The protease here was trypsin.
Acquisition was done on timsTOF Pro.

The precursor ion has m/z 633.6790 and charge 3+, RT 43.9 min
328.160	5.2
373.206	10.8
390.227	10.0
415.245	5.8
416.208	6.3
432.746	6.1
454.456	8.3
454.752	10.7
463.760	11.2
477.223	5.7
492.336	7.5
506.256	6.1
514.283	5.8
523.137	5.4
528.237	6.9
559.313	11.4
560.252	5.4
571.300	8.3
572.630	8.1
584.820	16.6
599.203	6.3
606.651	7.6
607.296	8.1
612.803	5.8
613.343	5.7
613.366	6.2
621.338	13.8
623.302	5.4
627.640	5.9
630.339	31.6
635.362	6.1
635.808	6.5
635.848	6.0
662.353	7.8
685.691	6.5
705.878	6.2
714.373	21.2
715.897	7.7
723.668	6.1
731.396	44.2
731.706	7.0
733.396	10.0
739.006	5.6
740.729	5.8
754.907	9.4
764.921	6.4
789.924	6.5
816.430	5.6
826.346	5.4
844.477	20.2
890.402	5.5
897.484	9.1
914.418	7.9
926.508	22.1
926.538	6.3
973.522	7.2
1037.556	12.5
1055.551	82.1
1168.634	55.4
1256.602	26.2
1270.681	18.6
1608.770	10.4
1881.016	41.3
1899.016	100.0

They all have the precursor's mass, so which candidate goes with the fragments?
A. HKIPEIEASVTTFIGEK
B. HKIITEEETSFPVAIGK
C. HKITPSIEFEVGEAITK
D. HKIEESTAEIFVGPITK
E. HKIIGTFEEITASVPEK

E. Per candidate, the matched b and y ions number 0 for A, 1 for B, 0 for C, 0 for D and 13 for E.

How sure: 99%
Ion assignments: {"373.206": "y_3", "390.227": "b_7-H2O++", "454.752": "b_8-H2O++", "463.760": "b_8++", "492.336": "b_4", "559.313": "y_5", "584.820": "b_10++", "630.339": "y_6", "662.353": "b_12-NH3++", "705.878": "b_13-NH3++", "714.373": "b_13++", "731.396": "y_7", "754.907": "b_14-H2O++", "844.477": "y_8", "926.508": "b_8", "973.522": "y_9", "1037.556": "b_9-H2O", "1055.551": "b_9", "1168.634": "b_10", "1899.016": "p"}